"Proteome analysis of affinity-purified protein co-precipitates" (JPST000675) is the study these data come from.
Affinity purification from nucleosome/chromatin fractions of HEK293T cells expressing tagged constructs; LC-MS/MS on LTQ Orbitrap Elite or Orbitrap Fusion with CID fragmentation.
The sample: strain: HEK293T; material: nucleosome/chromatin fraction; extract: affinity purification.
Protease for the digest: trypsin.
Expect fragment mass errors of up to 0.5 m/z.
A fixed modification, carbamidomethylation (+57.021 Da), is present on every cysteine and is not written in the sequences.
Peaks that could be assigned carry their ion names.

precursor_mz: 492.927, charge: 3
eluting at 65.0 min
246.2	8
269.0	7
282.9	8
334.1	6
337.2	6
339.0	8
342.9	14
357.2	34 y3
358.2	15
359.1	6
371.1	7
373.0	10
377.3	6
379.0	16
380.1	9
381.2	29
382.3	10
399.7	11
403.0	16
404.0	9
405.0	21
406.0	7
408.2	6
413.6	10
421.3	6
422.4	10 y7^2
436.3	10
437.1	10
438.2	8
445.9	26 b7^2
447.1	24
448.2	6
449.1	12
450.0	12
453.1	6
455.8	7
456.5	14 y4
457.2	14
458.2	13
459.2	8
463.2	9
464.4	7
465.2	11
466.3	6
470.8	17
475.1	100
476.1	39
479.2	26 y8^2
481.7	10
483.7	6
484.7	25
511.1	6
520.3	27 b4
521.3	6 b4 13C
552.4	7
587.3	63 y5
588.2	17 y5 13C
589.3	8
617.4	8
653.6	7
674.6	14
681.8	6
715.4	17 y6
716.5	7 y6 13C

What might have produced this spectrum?
LGYWNQQMVPIK, 0.99

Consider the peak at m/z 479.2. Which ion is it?
The peak at m/z 479.2 is the ion y8^2, which here means the last 8 residues (NQQMVPIK), charge 2+.

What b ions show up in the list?
b4 and b7.

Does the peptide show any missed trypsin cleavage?
No.

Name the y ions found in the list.
y3, y4, y5, y6, y7 and y8.